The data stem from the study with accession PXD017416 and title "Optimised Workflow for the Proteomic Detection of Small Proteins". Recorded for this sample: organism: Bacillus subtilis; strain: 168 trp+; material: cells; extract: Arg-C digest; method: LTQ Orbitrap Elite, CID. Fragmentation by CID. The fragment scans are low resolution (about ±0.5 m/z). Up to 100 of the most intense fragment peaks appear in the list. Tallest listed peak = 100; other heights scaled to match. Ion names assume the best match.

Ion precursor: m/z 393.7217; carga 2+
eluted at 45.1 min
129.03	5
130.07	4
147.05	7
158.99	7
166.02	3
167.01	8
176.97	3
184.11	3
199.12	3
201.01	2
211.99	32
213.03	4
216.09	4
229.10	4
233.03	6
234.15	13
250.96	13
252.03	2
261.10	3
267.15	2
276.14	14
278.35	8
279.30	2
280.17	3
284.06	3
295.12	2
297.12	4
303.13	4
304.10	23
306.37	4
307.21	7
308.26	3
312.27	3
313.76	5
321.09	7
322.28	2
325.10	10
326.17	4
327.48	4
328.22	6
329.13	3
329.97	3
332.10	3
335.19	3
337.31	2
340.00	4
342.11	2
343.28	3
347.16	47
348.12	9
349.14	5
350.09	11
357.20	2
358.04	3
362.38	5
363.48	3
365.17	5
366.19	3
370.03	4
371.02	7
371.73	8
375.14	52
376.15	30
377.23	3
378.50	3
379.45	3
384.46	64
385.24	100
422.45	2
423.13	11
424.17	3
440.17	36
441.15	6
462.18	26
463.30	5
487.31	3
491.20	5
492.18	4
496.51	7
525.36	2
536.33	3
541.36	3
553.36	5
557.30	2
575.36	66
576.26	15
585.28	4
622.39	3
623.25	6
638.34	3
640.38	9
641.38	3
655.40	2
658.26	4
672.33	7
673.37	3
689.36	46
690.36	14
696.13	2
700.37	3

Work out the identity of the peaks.
147.05: y1
184.11: a2
211.99: b2
234.15: y2
297.12: a3
307.21: b3-H2O
325.10: b3
347.16: y3
384.46: precursor-H2O^2+
423.13: b4-NH3
424.17: b4-NH3 M+1
440.17: b4
441.15: b4 M+1
462.18: y4
463.30: y4 M+1
557.30: y5-H2O
575.36: y5
576.26: y5 M+1
623.25: b6-NH3
640.38: b6
641.38: b6 M+1
672.33: y6-NH3
673.37: y6-NH3 M+1
689.36: y6
690.36: y6 M+1

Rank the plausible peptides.
* PNIDLSK: 99%

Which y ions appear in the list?
y1, y2, y3, y4, y5 and y6.

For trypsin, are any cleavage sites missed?
No site was missed.

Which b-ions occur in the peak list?
b2, b3, b4 and b6.

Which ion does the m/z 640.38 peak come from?
You are looking at b6 at m/z 640.38, which corresponds to the first 6 residues (PNIDLS), charge 1+.